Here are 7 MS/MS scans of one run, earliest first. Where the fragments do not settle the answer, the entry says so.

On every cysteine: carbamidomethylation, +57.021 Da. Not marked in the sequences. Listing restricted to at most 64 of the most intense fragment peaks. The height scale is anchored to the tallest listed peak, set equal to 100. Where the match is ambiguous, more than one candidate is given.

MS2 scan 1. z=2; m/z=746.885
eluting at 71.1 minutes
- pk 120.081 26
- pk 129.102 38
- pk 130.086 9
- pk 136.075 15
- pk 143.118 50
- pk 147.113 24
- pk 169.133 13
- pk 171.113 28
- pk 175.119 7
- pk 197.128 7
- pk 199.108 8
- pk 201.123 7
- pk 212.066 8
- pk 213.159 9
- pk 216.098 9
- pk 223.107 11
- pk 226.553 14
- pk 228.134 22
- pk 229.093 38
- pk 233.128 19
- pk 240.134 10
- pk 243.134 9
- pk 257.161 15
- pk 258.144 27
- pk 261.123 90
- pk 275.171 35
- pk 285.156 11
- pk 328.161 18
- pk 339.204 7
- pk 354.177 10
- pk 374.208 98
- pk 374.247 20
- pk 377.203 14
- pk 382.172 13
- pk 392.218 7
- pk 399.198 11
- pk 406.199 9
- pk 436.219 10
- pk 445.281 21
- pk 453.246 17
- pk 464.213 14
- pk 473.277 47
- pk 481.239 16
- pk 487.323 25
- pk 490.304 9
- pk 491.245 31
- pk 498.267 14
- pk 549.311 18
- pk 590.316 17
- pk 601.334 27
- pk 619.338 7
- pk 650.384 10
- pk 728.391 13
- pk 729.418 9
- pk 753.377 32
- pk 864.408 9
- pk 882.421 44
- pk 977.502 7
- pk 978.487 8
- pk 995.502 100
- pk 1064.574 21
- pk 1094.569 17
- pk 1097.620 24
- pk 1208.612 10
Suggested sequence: GINNVLEYVNTEK (prob. 0.99)
Identified fragments:
- pk 120.081 26 <?>
- pk 129.102 38 <y1-H2O>
- pk 130.086 9 <y1-NH3>
- pk 136.075 15 <immonium Y>
- pk 143.118 50 <a2>
- pk 147.113 24 <y1>
- pk 169.133 13 <?>
- pk 171.113 28 <b2>
- pk 175.119 7 <?>
- pk 197.128 7 <?>
- pk 199.108 8 <?>
- pk 201.123 7 <?>
- pk 212.066 8 <?>
- pk 213.159 9 <?>
- pk 216.098 9 <?>
- pk 223.107 11 <?>
- pk 226.553 14 <?>
- pk 228.134 22 <?>
- pk 229.093 38 <?>
- pk 233.128 19 <?>
- pk 240.134 10 <?>
- pk 243.134 9 <?>
- pk 257.161 15 <a3>
- pk 258.144 27 <y2-H2O>
- pk 261.123 90 <?>
- pk 275.171 35 <?>
- pk 285.156 11 <b3>
- pk 328.161 18 <int. NNV>
- pk 339.204 7 <?>
- pk 354.177 10 <?>
- pk 374.208 98 <?>
- pk 374.247 20 <?>
- pk 377.203 14 <y3>
- pk 382.172 13 <b4-NH3>
- pk 392.218 7 <?>
- pk 399.198 11 <b4>
- pk 406.199 9 <int. LEY>
- pk 436.219 10 <?>
- pk 445.281 21 <?>
- pk 453.246 17 <?>
- pk 464.213 14 <?>
- pk 473.277 47 <?>
- pk 481.239 16 <b5-NH3>
- pk 487.323 25 <?>
- pk 490.304 9 <?>
- pk 491.245 31 <y4>
- pk 498.267 14 <b5>
- pk 549.311 18 <?>
- pk 590.316 17 <y5>
- pk 601.334 27 <?>
- pk 619.338 7 <?>
- pk 650.384 10 <?>
- pk 728.391 13 <?>
- pk 729.418 9 <?>
- pk 753.377 32 <y6>
- pk 864.408 9 <y7-H2O>
- pk 882.421 44 <y7>
- pk 977.502 7 <?>
- pk 978.487 8 <?>
- pk 995.502 100 <y8>
- pk 1064.574 21 <?>
- pk 1094.569 17 <y9>
- pk 1097.620 24 <?>
- pk 1208.612 10 <y10>

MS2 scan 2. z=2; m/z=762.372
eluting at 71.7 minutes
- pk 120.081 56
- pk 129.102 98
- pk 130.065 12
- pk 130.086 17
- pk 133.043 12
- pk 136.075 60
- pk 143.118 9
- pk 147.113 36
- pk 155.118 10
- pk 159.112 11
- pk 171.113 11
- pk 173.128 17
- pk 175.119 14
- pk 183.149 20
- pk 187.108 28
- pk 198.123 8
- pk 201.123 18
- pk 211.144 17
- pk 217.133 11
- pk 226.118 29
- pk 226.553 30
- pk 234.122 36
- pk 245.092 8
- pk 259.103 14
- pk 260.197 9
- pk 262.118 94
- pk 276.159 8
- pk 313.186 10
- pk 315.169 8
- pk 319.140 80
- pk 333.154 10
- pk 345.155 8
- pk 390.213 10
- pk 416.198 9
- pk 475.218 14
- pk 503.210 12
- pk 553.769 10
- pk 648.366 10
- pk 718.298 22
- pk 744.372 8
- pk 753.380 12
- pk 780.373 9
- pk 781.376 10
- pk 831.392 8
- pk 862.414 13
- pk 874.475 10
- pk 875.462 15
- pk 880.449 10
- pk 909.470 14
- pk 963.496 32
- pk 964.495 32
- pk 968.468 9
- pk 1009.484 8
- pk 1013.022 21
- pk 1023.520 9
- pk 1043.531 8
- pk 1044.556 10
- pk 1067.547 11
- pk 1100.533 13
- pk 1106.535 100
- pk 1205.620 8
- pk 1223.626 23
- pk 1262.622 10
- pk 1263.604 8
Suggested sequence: NFGVPFTQEDIEK (prob. 0.99)
Identified fragments:
- pk 120.081 56 <immonium F>
- pk 129.102 98 <y1-H2O>
- pk 130.065 12 <?>
- pk 130.086 17 <y1-NH3>
- pk 133.043 12 <?>
- pk 136.075 60 <?>
- pk 143.118 9 <?>
- pk 147.113 36 <y1>
- pk 155.118 10 <?>
- pk 159.112 11 <?>
- pk 171.113 11 <?>
- pk 173.128 17 <?>
- pk 175.119 14 <?>
- pk 183.149 20 <?>
- pk 187.108 28 <?>
- pk 198.123 8 <?>
- pk 201.123 18 <?>
- pk 211.144 17 <?>
- pk 217.133 11 <?>
- pk 226.118 29 <?>
- pk 226.553 30 <?>
- pk 234.122 36 <a2>
- pk 245.092 8 <b2-NH3>
- pk 259.103 14 <?>
- pk 260.197 9 <?>
- pk 262.118 94 <b2>
- pk 276.159 8 <?>
- pk 313.186 10 <?>
- pk 315.169 8 <?>
- pk 319.140 80 <b3>
- pk 333.154 10 <?>
- pk 345.155 8 <?>
- pk 390.213 10 <?>
- pk 416.198 9 <?>
- pk 475.218 14 <?>
- pk 503.210 12 <?>
- pk 553.769 10 <y9^2>
- pk 648.366 10 <?>
- pk 718.298 22 <int. PFTQED>
- pk 744.372 8 <?>
- pk 753.380 12 <?>
- pk 780.373 9 <?>
- pk 781.376 10 <?>
- pk 831.392 8 <?>
- pk 862.414 13 <y7>
- pk 874.475 10 <?>
- pk 875.462 15 <?>
- pk 880.449 10 <?>
- pk 909.470 14 <?>
- pk 963.496 32 <?>
- pk 964.495 32 <?>
- pk 968.468 9 <?>
- pk 1009.484 8 <y8>
- pk 1013.022 21 <?>
- pk 1023.520 9 <?>
- pk 1043.531 8 <?>
- pk 1044.556 10 <?>
- pk 1067.547 11 <?>
- pk 1100.533 13 <?>
- pk 1106.535 100 <y9>
- pk 1205.620 8 <?>
- pk 1223.626 23 <?>
- pk 1262.622 10 <y11>
- pk 1263.604 8 <?>

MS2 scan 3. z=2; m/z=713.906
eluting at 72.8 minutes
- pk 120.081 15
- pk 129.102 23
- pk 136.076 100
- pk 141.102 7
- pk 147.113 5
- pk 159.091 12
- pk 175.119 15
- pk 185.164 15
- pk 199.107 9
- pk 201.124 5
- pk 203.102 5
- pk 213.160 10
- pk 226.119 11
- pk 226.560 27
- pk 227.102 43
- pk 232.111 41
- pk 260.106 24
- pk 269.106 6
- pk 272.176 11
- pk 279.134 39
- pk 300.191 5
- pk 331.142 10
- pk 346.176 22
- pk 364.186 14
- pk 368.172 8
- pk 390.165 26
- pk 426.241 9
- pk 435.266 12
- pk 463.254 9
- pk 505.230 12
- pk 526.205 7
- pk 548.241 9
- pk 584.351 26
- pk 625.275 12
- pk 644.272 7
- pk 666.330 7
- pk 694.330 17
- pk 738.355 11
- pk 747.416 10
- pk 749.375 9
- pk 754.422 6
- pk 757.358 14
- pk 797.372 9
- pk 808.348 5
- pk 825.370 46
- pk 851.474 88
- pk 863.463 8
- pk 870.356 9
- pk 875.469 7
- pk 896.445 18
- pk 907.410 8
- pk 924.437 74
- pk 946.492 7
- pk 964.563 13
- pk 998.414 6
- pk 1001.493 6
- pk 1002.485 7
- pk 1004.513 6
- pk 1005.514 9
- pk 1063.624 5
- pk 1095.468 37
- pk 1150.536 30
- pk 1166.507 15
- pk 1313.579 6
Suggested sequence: YSIVIPPPNITGR (prob. 0.90)
Identified fragments:
- pk 120.081 15 <?>
- pk 129.102 23 <?>
- pk 136.076 100 <immonium Y>
- pk 141.102 7 <?>
- pk 147.113 5 <?>
- pk 159.091 12 <?>
- pk 175.119 15 <y1>
- pk 185.164 15 <?>
- pk 199.107 9 <?>
- pk 201.124 5 <?>
- pk 203.102 5 <?>
- pk 213.160 10 <?>
- pk 226.119 11 <?>
- pk 226.560 27 <?>
- pk 227.102 43 <?>
- pk 232.111 41 <?>
- pk 260.106 24 <?>
- pk 269.106 6 <?>
- pk 272.176 11 <?>
- pk 279.134 39 <?>
- pk 300.191 5 <int. SIV>
- pk 331.142 10 <?>
- pk 346.176 22 <b3-H2O>
- pk 364.186 14 <b3>
- pk 368.172 8 <?>
- pk 390.165 26 <?>
- pk 426.241 9 <y8^2>
- pk 435.266 12 <?>
- pk 463.254 9 <b4>
- pk 505.230 12 <?>
- pk 526.205 7 <?>
- pk 548.241 9 <?>
- pk 584.351 26 <?>
- pk 625.275 12 <?>
- pk 644.272 7 <?>
- pk 666.330 7 <?>
- pk 694.330 17 <?>
- pk 738.355 11 <?>
- pk 747.416 10 <?>
- pk 749.375 9 <?>
- pk 754.422 6 <y7>
- pk 757.358 14 <?>
- pk 797.372 9 <?>
- pk 808.348 5 <?>
- pk 825.370 46 <?>
- pk 851.474 88 <y8>
- pk 863.463 8 <?>
- pk 870.356 9 <?>
- pk 875.469 7 <?>
- pk 896.445 18 <?>
- pk 907.410 8 <?>
- pk 924.437 74 <?>
- pk 946.492 7 <?>
- pk 964.563 13 <y9>
- pk 998.414 6 <?>
- pk 1001.493 6 <?>
- pk 1002.485 7 <?>
- pk 1004.513 6 <?>
- pk 1005.514 9 <?>
- pk 1063.624 5 <y10>
- pk 1095.468 37 <?>
- pk 1150.536 30 <?>
- pk 1166.507 15 <?>
- pk 1313.579 6 <?>

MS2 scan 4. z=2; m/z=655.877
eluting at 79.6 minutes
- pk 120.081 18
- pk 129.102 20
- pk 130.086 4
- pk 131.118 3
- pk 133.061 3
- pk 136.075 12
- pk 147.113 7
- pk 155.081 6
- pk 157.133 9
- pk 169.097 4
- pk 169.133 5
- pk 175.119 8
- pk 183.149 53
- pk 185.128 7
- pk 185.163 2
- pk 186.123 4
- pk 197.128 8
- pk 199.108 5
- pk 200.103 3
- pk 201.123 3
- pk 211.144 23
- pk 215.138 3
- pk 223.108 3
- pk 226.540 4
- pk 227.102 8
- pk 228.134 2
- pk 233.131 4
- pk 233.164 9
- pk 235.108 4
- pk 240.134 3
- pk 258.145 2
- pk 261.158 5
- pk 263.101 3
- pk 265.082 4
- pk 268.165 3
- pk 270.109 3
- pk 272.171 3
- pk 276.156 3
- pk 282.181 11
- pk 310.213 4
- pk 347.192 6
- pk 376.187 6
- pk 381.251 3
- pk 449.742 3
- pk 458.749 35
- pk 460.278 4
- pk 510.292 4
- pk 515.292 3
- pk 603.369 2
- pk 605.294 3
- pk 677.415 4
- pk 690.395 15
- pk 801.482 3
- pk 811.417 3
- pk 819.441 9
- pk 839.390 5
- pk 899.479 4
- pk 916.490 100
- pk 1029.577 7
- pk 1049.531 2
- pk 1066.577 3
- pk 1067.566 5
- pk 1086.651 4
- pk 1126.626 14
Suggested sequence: LAPLPESALMLR (prob. 0.99)
Identified fragments:
- pk 120.081 18 <?>
- pk 129.102 20 <?>
- pk 130.086 4 <?>
- pk 131.118 3 <?>
- pk 133.061 3 <?>
- pk 136.075 12 <?>
- pk 147.113 7 <?>
- pk 155.081 6 <?>
- pk 157.133 9 <a2>
- pk 169.097 4 <int. AP>
- pk 169.133 5 <?>
- pk 175.119 8 <y1>
- pk 183.149 53 <int. PL-CO>
- pk 185.128 7 <b2>
- pk 185.163 2 <?>
- pk 186.123 4 <?>
- pk 197.128 8 <?>
- pk 199.108 5 <int. PE-CO>
- pk 200.103 3 <?>
- pk 201.123 3 <?>
- pk 211.144 23 <int. PL>
- pk 215.138 3 <?>
- pk 223.108 3 <?>
- pk 226.540 4 <?>
- pk 227.102 8 <int. PE>
- pk 228.134 2 <?>
- pk 233.131 4 <?>
- pk 233.164 9 <?>
- pk 235.108 4 <?>
- pk 240.134 3 <?>
- pk 258.145 2 <?>
- pk 261.158 5 <?>
- pk 263.101 3 <?>
- pk 265.082 4 <?>
- pk 268.165 3 <?>
- pk 270.109 3 <?>
- pk 272.171 3 <?>
- pk 276.156 3 <?>
- pk 282.181 11 <b3>
- pk 310.213 4 <?>
- pk 347.192 6 <?>
- pk 376.187 6 <?>
- pk 381.251 3 <?>
- pk 449.742 3 <y8-H2O^2>
- pk 458.749 35 <y8^2>
- pk 460.278 4 <?>
- pk 510.292 4 <?>
- pk 515.292 3 <y9^2>
- pk 603.369 2 <y5>
- pk 605.294 3 <?>
- pk 677.415 4 <?>
- pk 690.395 15 <y6>
- pk 801.482 3 <?>
- pk 811.417 3 <?>
- pk 819.441 9 <y7>
- pk 839.390 5 <?>
- pk 899.479 4 <?>
- pk 916.490 100 <y8>
- pk 1029.577 7 <y9>
- pk 1049.531 2 <?>
- pk 1066.577 3 <?>
- pk 1067.566 5 <?>
- pk 1086.651 4 <?>
- pk 1126.626 14 <y10>

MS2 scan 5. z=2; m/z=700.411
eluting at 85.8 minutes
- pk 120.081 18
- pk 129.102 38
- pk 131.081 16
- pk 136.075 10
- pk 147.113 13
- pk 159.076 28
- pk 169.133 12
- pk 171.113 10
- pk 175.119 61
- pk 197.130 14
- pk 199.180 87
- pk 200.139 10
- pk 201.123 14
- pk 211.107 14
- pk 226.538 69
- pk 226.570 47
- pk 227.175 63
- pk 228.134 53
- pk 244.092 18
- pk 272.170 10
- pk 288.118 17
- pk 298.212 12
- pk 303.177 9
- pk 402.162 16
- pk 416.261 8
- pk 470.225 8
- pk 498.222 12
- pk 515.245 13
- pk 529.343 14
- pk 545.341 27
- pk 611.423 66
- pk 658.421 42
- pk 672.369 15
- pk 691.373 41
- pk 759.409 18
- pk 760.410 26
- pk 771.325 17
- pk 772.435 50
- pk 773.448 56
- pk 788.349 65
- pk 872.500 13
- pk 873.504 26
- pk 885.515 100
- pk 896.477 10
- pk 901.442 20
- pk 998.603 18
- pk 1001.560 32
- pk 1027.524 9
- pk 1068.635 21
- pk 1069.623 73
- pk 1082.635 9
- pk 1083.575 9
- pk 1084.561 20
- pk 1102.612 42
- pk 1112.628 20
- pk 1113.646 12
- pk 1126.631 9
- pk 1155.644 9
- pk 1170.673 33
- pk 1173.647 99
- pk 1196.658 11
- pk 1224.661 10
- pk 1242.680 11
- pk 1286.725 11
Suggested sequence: ILATDIDIGVLTR (prob. 0.99)
Identified fragments:
- pk 120.081 18 <?>
- pk 129.102 38 <?>
- pk 131.081 16 <?>
- pk 136.075 10 <?>
- pk 147.113 13 <?>
- pk 159.076 28 <?>
- pk 169.133 12 <?>
- pk 171.113 10 <?>
- pk 175.119 61 <y1>
- pk 197.130 14 <?>
- pk 199.180 87 <a2>
- pk 200.139 10 <?>
- pk 201.123 14 <?>
- pk 211.107 14 <?>
- pk 226.538 69 <?>
- pk 226.570 47 <?>
- pk 227.175 63 <b2>
- pk 228.134 53 <?>
- pk 244.092 18 <?>
- pk 272.170 10 <?>
- pk 288.118 17 <?>
- pk 298.212 12 <b3>
- pk 303.177 9 <?>
- pk 402.162 16 <?>
- pk 416.261 8 <?>
- pk 470.225 8 <?>
- pk 498.222 12 <?>
- pk 515.245 13 <?>
- pk 529.343 14 <?>
- pk 545.341 27 <y5>
- pk 611.423 66 <?>
- pk 658.421 42 <y6>
- pk 672.369 15 <?>
- pk 691.373 41 <?>
- pk 759.409 18 <?>
- pk 760.410 26 <?>
- pk 771.325 17 <?>
- pk 772.435 50 <?>
- pk 773.448 56 <y7>
- pk 788.349 65 <?>
- pk 872.500 13 <?>
- pk 873.504 26 <?>
- pk 885.515 100 <?>
- pk 896.477 10 <?>
- pk 901.442 20 <?>
- pk 998.603 18 <?>
- pk 1001.560 32 <y9>
- pk 1027.524 9 <?>
- pk 1068.635 21 <?>
- pk 1069.623 73 <?>
- pk 1082.635 9 <?>
- pk 1083.575 9 <?>
- pk 1084.561 20 <?>
- pk 1102.612 42 <y10>
- pk 1112.628 20 <?>
- pk 1113.646 12 <?>
- pk 1126.631 9 <?>
- pk 1155.644 9 <y11-H2O>
- pk 1170.673 33 <?>
- pk 1173.647 99 <y11>
- pk 1196.658 11 <?>
- pk 1224.661 10 <?>
- pk 1242.680 11 <?>
- pk 1286.725 11 <y12>
Likely also present: SAENIINELIQR (2+), giving b2 159.076 | b3 288.118 | y2 303.177 | b4 402.162 | y3 416.261 | b5 515.245 | y4 529.343 | y6 772.435 | y7 885.515 | y8 998.603

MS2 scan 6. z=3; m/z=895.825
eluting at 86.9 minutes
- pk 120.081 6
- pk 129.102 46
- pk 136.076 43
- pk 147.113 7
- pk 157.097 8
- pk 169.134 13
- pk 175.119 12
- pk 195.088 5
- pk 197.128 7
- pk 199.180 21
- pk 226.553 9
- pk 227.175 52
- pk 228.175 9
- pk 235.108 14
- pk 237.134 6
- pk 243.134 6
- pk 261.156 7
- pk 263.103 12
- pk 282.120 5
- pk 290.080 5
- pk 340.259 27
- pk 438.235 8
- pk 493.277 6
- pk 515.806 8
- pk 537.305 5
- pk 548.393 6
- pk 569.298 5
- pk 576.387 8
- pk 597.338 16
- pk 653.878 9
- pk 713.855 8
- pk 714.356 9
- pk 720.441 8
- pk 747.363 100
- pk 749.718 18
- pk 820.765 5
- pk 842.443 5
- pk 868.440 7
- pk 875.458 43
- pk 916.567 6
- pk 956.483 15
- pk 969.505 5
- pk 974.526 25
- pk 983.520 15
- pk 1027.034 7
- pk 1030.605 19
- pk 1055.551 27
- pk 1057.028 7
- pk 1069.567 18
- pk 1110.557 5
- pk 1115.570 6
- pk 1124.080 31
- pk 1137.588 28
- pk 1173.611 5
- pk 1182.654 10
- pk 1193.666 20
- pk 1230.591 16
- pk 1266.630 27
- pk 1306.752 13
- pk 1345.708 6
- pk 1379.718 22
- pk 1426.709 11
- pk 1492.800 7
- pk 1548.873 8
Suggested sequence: ILLVHGSPVNYLLEYVKPSTSAER (prob. 0.99)
Identified fragments:
- pk 120.081 6 <?>
- pk 129.102 46 <?>
- pk 136.076 43 <immonium Y>
- pk 147.113 7 <?>
- pk 157.097 8 <?>
- pk 169.134 13 <int. PV-CO>
- pk 175.119 12 <y1>
- pk 195.088 5 <int. HG>
- pk 197.128 7 <int. PV>
- pk 199.180 21 <a2>
- pk 226.553 9 <?>
- pk 227.175 52 <b2>
- pk 228.175 9 <?>
- pk 235.108 14 <?>
- pk 237.134 6 <int. VH>
- pk 243.134 6 <int. LE>
- pk 261.156 7 <?>
- pk 263.103 12 <?>
- pk 282.120 5 <int. HGS>
- pk 290.080 5 <?>
- pk 340.259 27 <b3>
- pk 438.235 8 <y8^2>
- pk 493.277 6 <?>
- pk 515.806 8 <b10^2>
- pk 537.305 5 <?>
- pk 548.393 6 <a5>
- pk 569.298 5 <y10^2>
- pk 576.387 8 <b5>
- pk 597.338 16 <b11^2>
- pk 653.878 9 <b12^2>
- pk 713.855 8 <?>
- pk 714.356 9 <?>
- pk 720.441 8 <b7>
- pk 747.363 100 <y7>
- pk 749.718 18 <?>
- pk 820.765 5 <?>
- pk 842.443 5 <?>
- pk 868.440 7 <?>
- pk 875.458 43 <y8>
- pk 916.567 6 <b9>
- pk 956.483 15 <?>
- pk 969.505 5 <?>
- pk 974.526 25 <y9>
- pk 983.520 15 <y17^2>
- pk 1027.034 7 <y18^2>
- pk 1030.605 19 <b10>
- pk 1055.551 27 <y19^2>
- pk 1057.028 7 <?>
- pk 1069.567 18 <?>
- pk 1110.557 5 <?>
- pk 1115.570 6 <y20-NH3^2>
- pk 1124.080 31 <y20^2>
- pk 1137.588 28 <y10>
- pk 1173.611 5 <y21^2>
- pk 1182.654 10 <b22-H2O^2>
- pk 1193.666 20 <b11>
- pk 1230.591 16 <?>
- pk 1266.630 27 <y11>
- pk 1306.752 13 <b12>
- pk 1345.708 6 <?>
- pk 1379.718 22 <y12>
- pk 1426.709 11 <?>
- pk 1492.800 7 <y13>
- pk 1548.873 8 <b14>
Likely also present: GVECYIINTGFYLNK (2+), giving y1 147.113 | b2 157.097 | y2 261.156 | y4 537.305 | y7 842.443 | y8 956.483 | y9 1069.567 | y11 1345.708

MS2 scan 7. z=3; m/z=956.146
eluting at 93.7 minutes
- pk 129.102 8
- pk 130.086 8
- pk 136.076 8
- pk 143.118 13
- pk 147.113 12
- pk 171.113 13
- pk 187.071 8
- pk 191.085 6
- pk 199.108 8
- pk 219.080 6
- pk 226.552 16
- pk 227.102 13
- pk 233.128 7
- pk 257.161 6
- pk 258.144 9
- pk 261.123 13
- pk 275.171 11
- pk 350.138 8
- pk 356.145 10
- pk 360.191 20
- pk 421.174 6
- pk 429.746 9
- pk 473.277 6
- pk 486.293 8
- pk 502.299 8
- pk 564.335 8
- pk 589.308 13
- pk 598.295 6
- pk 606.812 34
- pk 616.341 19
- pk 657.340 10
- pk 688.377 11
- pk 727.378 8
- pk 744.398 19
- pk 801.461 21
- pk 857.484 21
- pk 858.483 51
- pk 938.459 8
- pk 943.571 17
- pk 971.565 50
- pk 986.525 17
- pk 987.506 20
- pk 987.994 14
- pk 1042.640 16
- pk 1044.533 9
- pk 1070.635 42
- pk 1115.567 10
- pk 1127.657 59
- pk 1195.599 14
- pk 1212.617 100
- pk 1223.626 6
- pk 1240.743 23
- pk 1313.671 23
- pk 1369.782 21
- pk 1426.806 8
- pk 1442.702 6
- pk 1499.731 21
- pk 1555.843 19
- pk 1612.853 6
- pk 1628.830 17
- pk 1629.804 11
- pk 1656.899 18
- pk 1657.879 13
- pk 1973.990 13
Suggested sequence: TTM(ox)APYVLPEISYIDKLDYTQNFK (prob. 0.60)
Identified fragments:
- pk 129.102 8 <y1-H2O>
- pk 130.086 8 <y1-NH3>
- pk 136.076 8 <immonium Y>
- pk 143.118 13 <?>
- pk 147.113 12 <y1>
- pk 171.113 13 <?>
- pk 187.071 8 <?>
- pk 191.085 6 <?>
- pk 199.108 8 <?>
- pk 219.080 6 <?>
- pk 226.552 16 <?>
- pk 227.102 13 <?>
- pk 233.128 7 <?>
- pk 257.161 6 <?>
- pk 258.144 9 <?>
- pk 261.123 13 <?>
- pk 275.171 11 <?>
- pk 350.138 8 <b3>
- pk 356.145 10 <?>
- pk 360.191 20 <?>
- pk 421.174 6 <b4>
- pk 429.746 9 <?>
- pk 473.277 6 <?>
- pk 486.293 8 <?>
- pk 502.299 8 <?>
- pk 564.335 8 <?>
- pk 589.308 13 <?>
- pk 598.295 6 <?>
- pk 606.812 34 <?>
- pk 616.341 19 <?>
- pk 657.340 10 <?>
- pk 688.377 11 <?>
- pk 727.378 8 <?>
- pk 744.398 19 <?>
- pk 801.461 21 <?>
- pk 857.484 21 <?>
- pk 858.483 51 <?>
- pk 938.459 8 <?>
- pk 943.571 17 <?>
- pk 971.565 50 <?>
- pk 986.525 17 <?>
- pk 987.506 20 <y16^2>
- pk 987.994 14 <?>
- pk 1042.640 16 <?>
- pk 1044.533 9 <?>
- pk 1070.635 42 <?>
- pk 1115.567 10 <b19^2>
- pk 1127.657 59 <?>
- pk 1195.599 14 <?>
- pk 1212.617 100 <?>
- pk 1223.626 6 <y20^2>
- pk 1240.743 23 <?>
- pk 1313.671 23 <?>
- pk 1369.782 21 <?>
- pk 1426.806 8 <?>
- pk 1442.702 6 <?>
- pk 1499.731 21 <?>
- pk 1555.843 19 <?>
- pk 1612.853 6 <?>
- pk 1628.830 17 <?>
- pk 1629.804 11 <?>
- pk 1656.899 18 <?>
- pk 1657.879 13 <?>
- pk 1973.990 13 <y16>
Likely also present: LRFGDVIGIVGIEGETPEELQNNIQK (3+), giving y2 275.171 | y4 502.299 | b5 589.308 | y5 616.341 | b6 688.377 | y6 744.398 | b7 801.461 | y7 857.484 | b8 858.483 | b9 971.565 | y8 986.525 | b10 1070.635 | b11 1127.657 | y10 1212.617 | b12 1240.743 | y11 1313.671 | b13 1369.782 | b14 1426.806 | y13 1499.731 | b15 1555.843 | b16 1656.899

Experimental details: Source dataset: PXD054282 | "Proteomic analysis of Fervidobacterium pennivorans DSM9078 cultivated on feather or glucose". The sample originates from Fervidobacterium pennivorans DSM 9078. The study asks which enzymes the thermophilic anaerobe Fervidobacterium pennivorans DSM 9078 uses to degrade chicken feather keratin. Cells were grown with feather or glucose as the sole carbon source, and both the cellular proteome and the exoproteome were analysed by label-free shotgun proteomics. Enzyme: trypsin. Measurements were performed with Orbitrap Exploris 480 as the instrument.